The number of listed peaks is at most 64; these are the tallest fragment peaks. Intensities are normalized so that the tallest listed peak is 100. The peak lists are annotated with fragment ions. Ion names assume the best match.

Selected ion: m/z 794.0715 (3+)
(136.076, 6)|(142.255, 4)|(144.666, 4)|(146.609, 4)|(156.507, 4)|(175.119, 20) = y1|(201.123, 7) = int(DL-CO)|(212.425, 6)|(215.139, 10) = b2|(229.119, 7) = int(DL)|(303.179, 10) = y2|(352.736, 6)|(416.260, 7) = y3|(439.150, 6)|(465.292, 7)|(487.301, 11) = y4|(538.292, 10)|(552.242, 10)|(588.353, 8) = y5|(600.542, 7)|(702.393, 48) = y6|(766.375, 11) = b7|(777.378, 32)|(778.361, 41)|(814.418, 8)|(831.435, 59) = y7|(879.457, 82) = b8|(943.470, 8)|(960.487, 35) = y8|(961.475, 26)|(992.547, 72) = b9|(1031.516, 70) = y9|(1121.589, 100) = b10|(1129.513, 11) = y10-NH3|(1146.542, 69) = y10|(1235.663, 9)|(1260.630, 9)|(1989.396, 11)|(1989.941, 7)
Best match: TLLHEGDLLEIDAEENTALQR
Est. probability: 0.99
Theoretical neutral mass: 2379.1918 Da | Cleavages seen: 15 of 20 | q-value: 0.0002 | From protein: Exocyst complex component 8 (LOC113502834, A0A7E5WI46) | Protein positions: 148-168 | Precursor neutral mass: 2379.193 Da | Order taken from the database: T1-L2, L3-D7

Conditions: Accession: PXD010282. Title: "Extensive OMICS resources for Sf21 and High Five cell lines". The study covers Spodoptera frugiperda and Trichoplusia ni. Cell pellets lysed by sonication in RapiGest, reduced/alkylated, TCA precipitated, LysC/trypsin digested, HLB desalted, offline high-pH RP fractionation into 10 pooled fractions; nanoLC-MS/MS DDA HCD on Orbitrap Fusion Lumos. Sample conditions: strain: High Five; material: cells; extract: tryptic peptides, high pH reversed-phase prefractionated; method: MaxQuant Andromeda peak list, HCD FTMS. Protease used: trypsin. Note that fragments of known charge are reported as if singly charged.